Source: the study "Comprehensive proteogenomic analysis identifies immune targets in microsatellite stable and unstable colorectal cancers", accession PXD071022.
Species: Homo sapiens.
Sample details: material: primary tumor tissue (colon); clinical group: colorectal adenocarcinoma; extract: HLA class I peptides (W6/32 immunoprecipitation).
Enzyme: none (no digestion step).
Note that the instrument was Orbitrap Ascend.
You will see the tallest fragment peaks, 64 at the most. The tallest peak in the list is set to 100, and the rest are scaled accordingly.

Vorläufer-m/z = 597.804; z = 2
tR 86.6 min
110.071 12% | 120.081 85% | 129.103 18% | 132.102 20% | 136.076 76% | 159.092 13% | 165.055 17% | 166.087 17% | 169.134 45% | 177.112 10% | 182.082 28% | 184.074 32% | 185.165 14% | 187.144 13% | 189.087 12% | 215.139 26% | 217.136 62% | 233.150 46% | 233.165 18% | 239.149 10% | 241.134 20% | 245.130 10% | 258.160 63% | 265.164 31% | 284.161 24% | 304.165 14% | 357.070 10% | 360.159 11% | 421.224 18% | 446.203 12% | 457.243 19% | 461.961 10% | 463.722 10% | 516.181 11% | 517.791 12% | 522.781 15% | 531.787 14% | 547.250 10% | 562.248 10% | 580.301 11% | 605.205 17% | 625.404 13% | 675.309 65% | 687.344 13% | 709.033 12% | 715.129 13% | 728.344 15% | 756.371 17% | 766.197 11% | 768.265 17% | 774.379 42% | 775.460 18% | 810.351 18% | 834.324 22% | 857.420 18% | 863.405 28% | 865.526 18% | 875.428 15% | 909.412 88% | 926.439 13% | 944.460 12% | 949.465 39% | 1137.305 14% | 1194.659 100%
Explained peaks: 132.102: y1, 233.150: y2, 421.224: y4, 446.203: b4, 547.250: b5, 675.309: b6, 774.379: b7, 875.428: b8, 215.139: y2-H2O, 756.371: b7-H2O, 857.420: b8-H2O, 687.344: PNFTQV internal, 120.081: imm. F
Sequence: SPNFTQVTSTL
How sure: 0.99
Next best: none
Mods: none | Elemental formula: C52H83N13O19 | Share of listed intensity explained: 25% | Bond coverage: 7 of 10 | Protein match: Membrane-spanning 4-domains subfamily A member 6A (MS4A6A, Q9H2W1) | Observed mass: 1193.593 Da | Stretches of unproven order: S1-F4